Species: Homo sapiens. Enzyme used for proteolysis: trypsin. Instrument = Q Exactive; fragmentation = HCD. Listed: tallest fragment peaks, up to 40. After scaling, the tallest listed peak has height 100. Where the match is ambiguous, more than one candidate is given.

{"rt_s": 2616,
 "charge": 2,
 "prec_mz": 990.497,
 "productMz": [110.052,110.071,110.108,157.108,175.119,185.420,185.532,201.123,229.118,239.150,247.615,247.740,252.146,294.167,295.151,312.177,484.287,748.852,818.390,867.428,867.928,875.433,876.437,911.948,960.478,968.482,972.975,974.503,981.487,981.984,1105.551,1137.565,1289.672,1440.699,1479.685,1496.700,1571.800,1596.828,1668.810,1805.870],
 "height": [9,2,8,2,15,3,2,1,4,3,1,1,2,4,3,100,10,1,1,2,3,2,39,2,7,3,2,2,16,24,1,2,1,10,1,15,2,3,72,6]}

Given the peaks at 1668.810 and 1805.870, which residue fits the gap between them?
The difference is 137.060, which corresponds to histidine (H), residue mass 137.059.

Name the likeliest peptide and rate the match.
#1 VEVRPMMYVALTYDHR (confident, 99%)

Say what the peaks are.
110.071: imm H
157.108: y1-H2O
175.119: y1
201.123: a2
229.118: b2
294.167: y2-H2O
295.151: y2-NH3
312.177: y2
484.287: b4
748.852: y12²⁺
818.390: y13-NH3²⁺
867.428: y14-H2O²⁺
867.928: y14-NH3²⁺
875.433: y7
876.437: y14²⁺
974.503: y8
981.487: precursor-H2O²⁺
981.984: precursor-NH3²⁺
1105.551: b9
1137.565: y9
1289.672: b11
1479.685: y12-NH3
1496.700: y12
1668.810: b14
1805.870: b15

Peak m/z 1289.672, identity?
m/z 1289.672 represents b11, namely the first 11 residues (VEVRPMMYVAL), charge 1+.

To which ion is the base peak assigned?
m/z 312.177 corresponds to y2, i.e. the last 2 residues (HR), charge 1+.

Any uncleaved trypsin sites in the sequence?
There are none.

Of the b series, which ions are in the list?
b2, b4, b9, b11, b14 and b15.